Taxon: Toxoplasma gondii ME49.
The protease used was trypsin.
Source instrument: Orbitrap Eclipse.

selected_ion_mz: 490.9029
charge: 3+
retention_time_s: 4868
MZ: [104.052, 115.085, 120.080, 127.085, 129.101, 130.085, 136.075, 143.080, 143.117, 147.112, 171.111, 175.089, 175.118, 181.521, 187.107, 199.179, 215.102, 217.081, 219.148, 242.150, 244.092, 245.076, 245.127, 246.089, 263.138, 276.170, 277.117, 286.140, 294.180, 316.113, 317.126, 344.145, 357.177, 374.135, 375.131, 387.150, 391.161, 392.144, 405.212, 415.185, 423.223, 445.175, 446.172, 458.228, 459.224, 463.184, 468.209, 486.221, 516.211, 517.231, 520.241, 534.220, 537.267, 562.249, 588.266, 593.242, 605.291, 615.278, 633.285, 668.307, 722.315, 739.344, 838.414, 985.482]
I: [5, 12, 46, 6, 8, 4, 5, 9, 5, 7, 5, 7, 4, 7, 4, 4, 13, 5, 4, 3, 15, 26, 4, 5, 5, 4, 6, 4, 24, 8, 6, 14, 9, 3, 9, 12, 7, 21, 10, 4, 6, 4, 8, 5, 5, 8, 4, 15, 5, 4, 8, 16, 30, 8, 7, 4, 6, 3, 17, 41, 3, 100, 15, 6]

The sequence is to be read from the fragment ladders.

Given a precursor m/z of 490.9029 and a charge of 3+, the neutral mass equals 1469.687 Da.

y ions: C-terminus first, starting mass water plus a proton (19.018):
y1 147.112: +128.094 = K
y2 294.180: +147.068 = F
y3 423.223: +129.043 = E
y4 537.267: +114.044 = N
y5 668.307: +131.040 = M
y6 739.344: +71.037 = A
y7 838.414: +99.070 = V
y8 985.482: +147.068 = F
How far from the last y ion to MH+? 485.21 = a stretch that the mass alone does not identify

b ladder (N-terminus first), start = proton (1.007):
b2 143.080: +142.073 = possibly A + A
b3 242.150: +99.070 = V
b4 357.177: +115.027 = D
b5 486.221: +129.044 = E
b6 633.285: +147.064 = F

So far the sequence reads [gap 142.073]VDEFVAMNEFK, with masses in place of the unread parts.

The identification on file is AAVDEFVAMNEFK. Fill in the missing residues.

AA weighs 142.074, for the gap of 142.073.
Calculated mass 1469.686 Da; observed 1469.687 Da.

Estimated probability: 0.99
Ion assignments:
147.112 → y1
294.180 → y2
423.223 → y3
537.267 → y4
668.307 → y5
739.344 → y6
838.414 → y7
985.482 → y8
615.278 → y10^2
143.080 → b2
242.150 → b3
357.177 → b4
486.221 → b5
633.285 → b6
129.101 → y1-18
130.085 → y1-17
276.170 → y2-18
405.212 → y3-18
520.241 → y4-17
722.315 → y6-17
468.209 → b5-18
115.085 → a2
458.228 → a5
605.291 → a6
143.117 → int AV-28
171.111 → int AV
187.107 → int VD-28
215.102 → int VD
217.081 → int DE-28
244.092 → int NE
245.076 → int DE
246.089 → int MN
277.117 → int EF
286.140 → int AVD
317.126 → int AMN
344.145 → int VDE
374.135 → int DEF-18
375.131 → int MNE
391.161 → int NEF
392.144 → int DEF
415.185 → int AVDE
446.172 → int AMNE
104.052 → imm M
120.080 → imm F